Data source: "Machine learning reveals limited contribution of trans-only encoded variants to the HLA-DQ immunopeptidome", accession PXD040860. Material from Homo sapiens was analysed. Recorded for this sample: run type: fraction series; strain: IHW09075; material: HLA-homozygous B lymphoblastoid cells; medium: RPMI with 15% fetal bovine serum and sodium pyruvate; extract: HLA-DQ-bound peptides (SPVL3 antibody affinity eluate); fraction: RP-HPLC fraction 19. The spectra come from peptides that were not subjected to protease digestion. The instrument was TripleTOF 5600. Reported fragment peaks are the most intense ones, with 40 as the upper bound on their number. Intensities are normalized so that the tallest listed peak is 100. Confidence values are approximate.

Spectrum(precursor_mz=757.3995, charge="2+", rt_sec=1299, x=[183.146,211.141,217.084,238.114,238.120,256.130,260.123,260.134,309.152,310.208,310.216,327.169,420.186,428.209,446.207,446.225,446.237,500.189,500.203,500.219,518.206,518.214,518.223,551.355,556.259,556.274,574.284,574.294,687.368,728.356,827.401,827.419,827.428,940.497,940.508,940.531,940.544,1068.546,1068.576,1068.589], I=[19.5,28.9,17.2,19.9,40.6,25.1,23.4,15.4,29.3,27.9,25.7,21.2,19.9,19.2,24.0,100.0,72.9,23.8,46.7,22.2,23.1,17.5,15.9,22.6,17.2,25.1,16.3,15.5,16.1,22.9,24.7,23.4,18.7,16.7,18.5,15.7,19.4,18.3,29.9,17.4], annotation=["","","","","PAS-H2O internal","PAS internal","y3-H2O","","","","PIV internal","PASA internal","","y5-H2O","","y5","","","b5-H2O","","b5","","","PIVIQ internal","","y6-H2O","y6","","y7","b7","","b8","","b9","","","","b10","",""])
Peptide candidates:
1. EATDTPIVIQPASAT | good, 90%
Theoretical neutral mass: 1512.7672 Da | Mass error: +11.4 ppm